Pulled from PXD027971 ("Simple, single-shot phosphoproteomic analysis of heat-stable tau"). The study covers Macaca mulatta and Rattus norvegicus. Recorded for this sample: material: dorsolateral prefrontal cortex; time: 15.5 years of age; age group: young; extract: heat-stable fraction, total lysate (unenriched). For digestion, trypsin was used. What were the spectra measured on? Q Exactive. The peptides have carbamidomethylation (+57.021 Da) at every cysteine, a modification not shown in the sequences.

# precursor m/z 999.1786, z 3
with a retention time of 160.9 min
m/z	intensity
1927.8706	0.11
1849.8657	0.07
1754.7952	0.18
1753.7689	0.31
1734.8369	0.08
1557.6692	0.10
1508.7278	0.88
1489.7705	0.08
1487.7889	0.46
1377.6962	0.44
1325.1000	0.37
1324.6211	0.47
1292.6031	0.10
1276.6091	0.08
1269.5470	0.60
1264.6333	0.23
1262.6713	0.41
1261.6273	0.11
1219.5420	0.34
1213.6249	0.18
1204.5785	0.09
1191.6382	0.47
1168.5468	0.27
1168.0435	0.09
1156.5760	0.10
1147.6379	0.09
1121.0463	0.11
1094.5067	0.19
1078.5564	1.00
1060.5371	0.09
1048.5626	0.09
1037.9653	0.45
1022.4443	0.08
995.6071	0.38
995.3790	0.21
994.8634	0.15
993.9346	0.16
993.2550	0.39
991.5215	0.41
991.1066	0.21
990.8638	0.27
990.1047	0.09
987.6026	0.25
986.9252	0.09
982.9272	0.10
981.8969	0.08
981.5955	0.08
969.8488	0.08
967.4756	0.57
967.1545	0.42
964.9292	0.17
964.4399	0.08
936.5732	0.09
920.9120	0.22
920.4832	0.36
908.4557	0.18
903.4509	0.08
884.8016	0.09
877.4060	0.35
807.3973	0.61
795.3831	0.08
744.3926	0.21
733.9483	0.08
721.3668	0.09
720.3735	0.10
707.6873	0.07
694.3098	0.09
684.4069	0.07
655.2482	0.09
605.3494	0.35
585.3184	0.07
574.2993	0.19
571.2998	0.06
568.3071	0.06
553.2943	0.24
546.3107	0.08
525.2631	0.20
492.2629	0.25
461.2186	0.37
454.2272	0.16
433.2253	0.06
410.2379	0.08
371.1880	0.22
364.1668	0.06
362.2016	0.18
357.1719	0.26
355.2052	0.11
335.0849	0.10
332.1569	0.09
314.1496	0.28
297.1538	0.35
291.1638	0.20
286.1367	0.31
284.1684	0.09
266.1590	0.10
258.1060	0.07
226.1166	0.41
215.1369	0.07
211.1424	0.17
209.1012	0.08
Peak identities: y(2) +HK = 284.1684, y(3) +A = 355.2052, y(4) +H = 492.2629, y(5) +L = 605.3494, y(6) +D = 720.3735, y(7) +S = 807.3973, y(8) +L = 920.4832, y(9) +A = 991.5215, y(10) +S = 1078.5564, y(11) +L = 1191.6382, y(14) +PQA = 1487.7889, y(14)²⁺ = 744.3926, y(21)²⁺ = 1121.0463, y(22)²⁺ +A = 1156.5760, b(3) +VAD = 286.1367, b(4) +A = 357.1719, b(6) +LT = 571.2998, b(11) = 1048.5626, b(12) +V = 1147.6379, b(13) +D = 1262.6713, b(14) +D = 1377.6962, b(15) +M = 1508.7278, y(2)-H2O = 266.1590, y(8)-NH3 = 903.4509, y(10)-H2O = 1060.5371, y(23)-NH3²⁺ = 1204.5785, b(6)-H2O = 553.2943, int(ADA) = 258.1060, int(PQA) = 297.1538, int(ADAL) = 371.1880, int(PQAL) = 410.2379, int(PQALSA) = 568.3071
ID: VADALTLAVGHVDDMPQALSALSDLHAHK (99%)
Mods: none
Molecular formula: C130H211N37O42S
Share of listed intensity explained: 41%
Precursor neutral mass: 2994.514 Da
Residues whose order the peaks leave open: V1-D3, L5-T6, V9-H11, P16-A18, H28-K29